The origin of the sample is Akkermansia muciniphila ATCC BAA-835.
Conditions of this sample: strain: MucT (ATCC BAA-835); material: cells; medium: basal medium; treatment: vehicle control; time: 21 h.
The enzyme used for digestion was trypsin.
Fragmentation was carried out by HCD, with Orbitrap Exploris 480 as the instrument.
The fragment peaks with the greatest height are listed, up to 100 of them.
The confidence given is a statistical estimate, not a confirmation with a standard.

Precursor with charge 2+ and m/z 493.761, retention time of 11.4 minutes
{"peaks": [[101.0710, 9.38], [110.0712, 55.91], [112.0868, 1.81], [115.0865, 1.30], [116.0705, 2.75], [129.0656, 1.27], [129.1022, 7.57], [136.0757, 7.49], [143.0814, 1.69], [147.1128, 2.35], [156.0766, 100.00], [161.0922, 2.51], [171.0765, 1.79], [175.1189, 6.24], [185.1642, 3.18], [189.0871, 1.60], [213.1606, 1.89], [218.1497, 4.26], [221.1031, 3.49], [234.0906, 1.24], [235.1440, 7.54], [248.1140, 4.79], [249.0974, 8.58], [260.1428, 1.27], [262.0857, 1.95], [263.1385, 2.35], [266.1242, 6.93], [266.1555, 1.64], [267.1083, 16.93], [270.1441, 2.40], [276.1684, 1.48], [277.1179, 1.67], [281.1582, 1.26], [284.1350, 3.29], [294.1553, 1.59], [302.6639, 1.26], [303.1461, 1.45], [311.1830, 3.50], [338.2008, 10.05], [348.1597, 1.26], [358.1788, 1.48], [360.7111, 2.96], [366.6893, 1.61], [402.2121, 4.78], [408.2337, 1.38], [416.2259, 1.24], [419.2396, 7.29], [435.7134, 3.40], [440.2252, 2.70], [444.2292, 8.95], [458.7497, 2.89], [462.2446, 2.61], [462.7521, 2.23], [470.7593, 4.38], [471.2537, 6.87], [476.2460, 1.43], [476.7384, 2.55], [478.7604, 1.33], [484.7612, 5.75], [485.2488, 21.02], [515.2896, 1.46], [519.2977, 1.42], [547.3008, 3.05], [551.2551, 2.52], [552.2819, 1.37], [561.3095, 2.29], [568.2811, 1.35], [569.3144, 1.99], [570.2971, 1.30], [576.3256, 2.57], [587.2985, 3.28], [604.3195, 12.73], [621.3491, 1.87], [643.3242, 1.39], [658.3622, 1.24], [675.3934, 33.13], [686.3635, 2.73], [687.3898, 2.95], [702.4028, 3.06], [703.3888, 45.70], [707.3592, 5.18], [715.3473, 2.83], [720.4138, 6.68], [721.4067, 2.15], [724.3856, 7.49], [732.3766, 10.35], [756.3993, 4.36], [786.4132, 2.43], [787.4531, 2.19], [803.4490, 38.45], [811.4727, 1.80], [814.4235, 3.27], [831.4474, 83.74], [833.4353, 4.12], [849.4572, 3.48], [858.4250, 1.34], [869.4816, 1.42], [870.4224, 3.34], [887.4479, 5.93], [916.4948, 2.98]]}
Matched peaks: {"y1": 156.0766, "y2": 284.1350, "y4": 440.2252, "y5": 568.2811, "y6": 724.3856, "y7": 887.4479, "y7^2": 444.2292, "b2": 263.1385, "b3": 419.2396, "b4": 547.3008, "b5": 604.3195, "b5^2": 302.6639, "b6": 703.3888, "b7": 831.4474, "b7^2": 416.2259, "y2-H2O": 266.1242, "y2-NH3": 267.1083, "y5-NH3": 551.2551, "y6-NH3": 707.3592, "y7-NH3": 870.4224, "y7-NH3^2": 435.7134, "b3-NH3": 402.2121, "b5-NH3": 587.2985, "b6-NH3": 686.3635, "b7-NH3": 814.4235, "a2": 235.1440, "a5": 576.3256, "a6": 675.3934, "a7": 803.4490, "precursor-H2O^2": 484.7612, "precursor-NH3^2": 485.2488, "Q immonium": 101.0710, "H immonium": 110.0712, "R-NH3 immonium": 112.0868, "Y immonium": 136.0757}
Proposed sequence: VYRQGVQH - high
PTMs: none; Elemental formula: C43H67N15O12; Matched intensity: 74%; Cleavages seen: 7 of 7; Cleavage: one end was not made by the enzyme